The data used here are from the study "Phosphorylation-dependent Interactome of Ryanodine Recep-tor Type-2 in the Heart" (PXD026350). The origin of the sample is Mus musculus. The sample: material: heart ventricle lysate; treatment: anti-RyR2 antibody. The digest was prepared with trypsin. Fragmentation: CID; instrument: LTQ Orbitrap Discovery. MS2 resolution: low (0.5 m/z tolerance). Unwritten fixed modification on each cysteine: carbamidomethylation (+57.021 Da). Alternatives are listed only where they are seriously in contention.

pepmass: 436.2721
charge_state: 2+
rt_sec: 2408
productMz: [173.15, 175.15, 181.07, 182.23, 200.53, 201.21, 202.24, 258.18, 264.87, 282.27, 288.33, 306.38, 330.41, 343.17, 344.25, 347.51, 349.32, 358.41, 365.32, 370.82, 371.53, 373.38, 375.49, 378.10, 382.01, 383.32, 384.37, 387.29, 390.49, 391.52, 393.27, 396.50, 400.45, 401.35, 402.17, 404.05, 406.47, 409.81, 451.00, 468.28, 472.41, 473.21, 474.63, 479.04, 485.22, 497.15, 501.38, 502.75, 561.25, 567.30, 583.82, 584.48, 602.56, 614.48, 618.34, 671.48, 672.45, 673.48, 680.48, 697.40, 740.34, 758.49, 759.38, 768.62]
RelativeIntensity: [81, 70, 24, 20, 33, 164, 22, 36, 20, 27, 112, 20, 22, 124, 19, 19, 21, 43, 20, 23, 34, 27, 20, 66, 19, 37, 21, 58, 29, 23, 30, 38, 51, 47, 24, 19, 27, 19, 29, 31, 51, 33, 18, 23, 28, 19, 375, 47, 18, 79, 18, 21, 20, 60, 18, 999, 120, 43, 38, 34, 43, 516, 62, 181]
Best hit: ISGLNVLR
P(correct): 99%
Mods: none | Elemental formula: C38H70N12O11 | Precursor error: +1.1 ppm | Intensity explained: 64% | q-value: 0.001 | Protein: Stress-70 protein, mitochondrial (Hspa9, P38647) | Position in protein: 211-218 | Organism: Mus musculus | Observed mass: 870.530 Da | Stretches of unproven order: none
Fragment ions:
y1: 175.15
y2: 288.33
y3: 387.29
y4: 501.38
y5: 614.48
y6: 671.48
y7: 758.49
b2: 201.21
b3: 258.18
b6: 584.48
b7: 697.40
b5-NH3: 468.28
b6-NH3: 567.30
b7-NH3: 680.48
a2: 173.15
y6 M+1: 672.45
y7 M+1: 759.38